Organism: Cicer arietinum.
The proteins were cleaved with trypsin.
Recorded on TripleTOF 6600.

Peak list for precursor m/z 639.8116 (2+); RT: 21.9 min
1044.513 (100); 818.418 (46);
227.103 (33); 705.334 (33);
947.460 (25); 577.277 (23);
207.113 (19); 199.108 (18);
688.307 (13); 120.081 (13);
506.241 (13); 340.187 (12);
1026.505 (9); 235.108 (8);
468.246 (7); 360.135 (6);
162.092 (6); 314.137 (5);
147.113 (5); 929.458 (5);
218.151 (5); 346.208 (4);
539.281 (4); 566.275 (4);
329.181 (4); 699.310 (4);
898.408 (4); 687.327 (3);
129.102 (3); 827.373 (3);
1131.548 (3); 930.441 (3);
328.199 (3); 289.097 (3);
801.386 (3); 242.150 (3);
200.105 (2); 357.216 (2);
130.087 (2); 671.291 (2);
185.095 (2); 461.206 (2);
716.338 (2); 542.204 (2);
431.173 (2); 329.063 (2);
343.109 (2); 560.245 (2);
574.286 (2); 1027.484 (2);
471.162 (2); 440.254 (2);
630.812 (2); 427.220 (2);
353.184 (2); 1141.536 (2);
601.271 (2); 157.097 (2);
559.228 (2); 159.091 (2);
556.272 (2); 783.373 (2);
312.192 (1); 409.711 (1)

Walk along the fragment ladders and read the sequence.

The precursor has m/z 639.8116 and charge 2+, which gives a neutral mass of 1277.609 Da.

y ions, from the C-terminus, starting at water plus a proton (19.018):
y1 147.113: +128.095 = K
y2 218.151: +71.038 = A
y3 346.208: +128.057 = Q
y4 506.241: +160.033 = C(+57.02)
y5 577.277: +71.036 = A
y6 705.334: +128.057 = Q
y7 818.418: +113.084 = L/I
y8 947.460: +129.042 = E
y9 1044.513: +97.053 = P
y10 1131.548: +87.035 = S
Gap from the last y ion to MH+: 147.07 = F

Series: b; read from: N-terminus; start: a proton (1.007):
b2 235.108: +234.101 = a gap that could be A + Y, or F + S, or H + P
b4 461.206: +226.098 = a gap that could be E + P
b5 574.286: +113.080 = L/I

The peptide comes out as FSPEIQAC[Carbamidomethyl]QAK, calculated mass 1277.607 Da. These steps cannot tell L from I.

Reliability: confident
Ions assigned: 147.113 -> y1, 218.151 -> y2, 346.208 -> y3, 506.241 -> y4, 577.277 -> y5, 705.334 -> y6, 818.418 -> y7, 409.711 -> y7^2+, 947.460 -> y8, 1044.513 -> y9, 1131.548 -> y10, 566.275 -> y10^2+, 235.108 -> b2, 461.206 -> b4, 574.286 -> b5, 129.102 -> y1-H2O, 130.087 -> y1-NH3, 328.199 -> y3-H2O, 329.181 -> y3-NH3, 560.245 -> y5-NH3, 688.307 -> y6-NH3, 801.386 -> y7-NH3, 929.458 -> y8-H2O, 930.441 -> y8-NH3, 1026.505 -> y9-H2O, 1027.484 -> y9-NH3, 556.272 -> b5-H2O, 207.113 -> a2, 630.812 -> precursor-H2O^2+, 199.108 -> internal PE-CO, 227.103 -> internal PE, 242.150 -> internal IQ, 289.097 -> internal C[Carbamidomethyl]Q, 314.137 -> internal SPE, 340.187 -> internal PEI, 360.135 -> internal QAC[Carbamidomethyl], 427.220 -> internal SPEI, 431.173 -> internal AC[Carbamidomethyl]QA, 468.246 -> internal PEIQ, 539.281 -> internal PEIQA, 699.310 -> internal PEIQAC[Carbamidomethyl], 120.081 -> imm F